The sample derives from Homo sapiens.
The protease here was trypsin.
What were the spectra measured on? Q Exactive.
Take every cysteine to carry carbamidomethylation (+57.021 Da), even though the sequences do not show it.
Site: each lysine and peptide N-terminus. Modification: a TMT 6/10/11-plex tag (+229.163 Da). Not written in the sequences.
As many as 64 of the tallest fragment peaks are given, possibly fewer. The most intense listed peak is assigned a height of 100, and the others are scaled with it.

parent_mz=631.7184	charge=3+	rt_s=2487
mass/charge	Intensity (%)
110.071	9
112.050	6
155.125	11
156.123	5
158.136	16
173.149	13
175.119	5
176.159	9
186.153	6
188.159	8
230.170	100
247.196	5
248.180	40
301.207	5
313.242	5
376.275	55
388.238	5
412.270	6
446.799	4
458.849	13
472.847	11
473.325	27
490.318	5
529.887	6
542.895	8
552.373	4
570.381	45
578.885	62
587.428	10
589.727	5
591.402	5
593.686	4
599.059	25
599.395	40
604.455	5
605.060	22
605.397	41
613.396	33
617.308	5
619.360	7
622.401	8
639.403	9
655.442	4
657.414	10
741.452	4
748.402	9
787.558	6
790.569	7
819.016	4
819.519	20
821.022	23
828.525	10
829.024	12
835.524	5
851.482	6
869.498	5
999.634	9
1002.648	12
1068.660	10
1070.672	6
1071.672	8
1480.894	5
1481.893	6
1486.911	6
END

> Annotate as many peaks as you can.
* 376.28 = y1
* 473.33 = y2
* 570.38 = y3
* 587.43 = b1
* 472.85 = b2++
* 578.89 = b4++
* 552.37 = y3-H2O
* 639.40 = y4-H3PO4
* 851.48 = y6-H3PO4
* 613.40 = b5-H3PO4++
* 599.06 = p-H3PO4+++
* 230.17 = whole tag
* 599.40 = p-H3PO4+++ isotope

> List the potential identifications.
KKPDS[Phospho]PPK (99%)